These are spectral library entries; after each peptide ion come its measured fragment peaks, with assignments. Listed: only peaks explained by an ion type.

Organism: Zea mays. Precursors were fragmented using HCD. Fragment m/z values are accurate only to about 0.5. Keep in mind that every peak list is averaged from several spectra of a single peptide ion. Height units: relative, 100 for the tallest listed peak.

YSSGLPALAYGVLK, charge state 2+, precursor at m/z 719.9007
223.2 = 15 "a2"
233.2 = 10 "b2-H2O"
251.2 = 10 "b2"
310.3 = 16 "a3"
377.3 = 8 "b4-H2O"
416.4 = 14 "y4"
466.5 = 20 "y9^2"
480.4 = 18 "a5"
579.5 = 16 "y5"
650.5 = 13 "y6"
763.6 = 12 "y7"
834.6 = 9 "y8"
931.7 = 100 "y9"
932.6 = 70 "y9 isotope"
1188.8 = 10 "y12"
Assignment confidence: 99%